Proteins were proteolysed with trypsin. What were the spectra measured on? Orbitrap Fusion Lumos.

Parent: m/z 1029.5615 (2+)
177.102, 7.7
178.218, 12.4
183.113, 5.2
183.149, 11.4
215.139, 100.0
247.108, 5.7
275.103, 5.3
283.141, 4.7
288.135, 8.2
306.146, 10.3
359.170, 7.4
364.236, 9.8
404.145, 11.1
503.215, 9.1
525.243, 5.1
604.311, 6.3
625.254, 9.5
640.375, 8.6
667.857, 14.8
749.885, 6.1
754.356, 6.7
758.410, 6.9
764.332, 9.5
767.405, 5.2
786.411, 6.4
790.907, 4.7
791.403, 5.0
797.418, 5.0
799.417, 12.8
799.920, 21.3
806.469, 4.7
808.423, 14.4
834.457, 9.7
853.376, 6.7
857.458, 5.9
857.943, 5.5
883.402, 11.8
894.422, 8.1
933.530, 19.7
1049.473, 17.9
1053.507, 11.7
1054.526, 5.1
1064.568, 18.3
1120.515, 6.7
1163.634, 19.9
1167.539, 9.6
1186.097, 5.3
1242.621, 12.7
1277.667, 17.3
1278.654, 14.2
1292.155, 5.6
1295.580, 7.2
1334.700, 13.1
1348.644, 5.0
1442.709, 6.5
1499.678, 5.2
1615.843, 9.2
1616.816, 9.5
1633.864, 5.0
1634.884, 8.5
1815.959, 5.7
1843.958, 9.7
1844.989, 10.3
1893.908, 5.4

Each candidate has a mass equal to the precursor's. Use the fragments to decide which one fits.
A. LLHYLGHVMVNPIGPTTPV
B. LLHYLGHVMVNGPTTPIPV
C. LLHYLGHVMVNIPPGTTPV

Selected: B, LLHYLGHVMVNGPTTPIPV. b and y ion matches: 9 for A, 12 for B and 9 for C.

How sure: 0.99
Fragment assignments: 215.139 [y2], 1163.634 [b10], 933.530 [b8], 1064.568 [b9], 1277.667 [b11], 667.857 [b12++], 808.423 [b15-H2O++], 1334.700 [b12], 364.236 [b3], 1843.958 [b17], 834.457 [b7], 1616.816 [b15-NH3], 1615.843 [b15-H2O], 640.375 [b5], 857.458 [b16-NH3++], 1633.864 [b15], 806.469 [a7]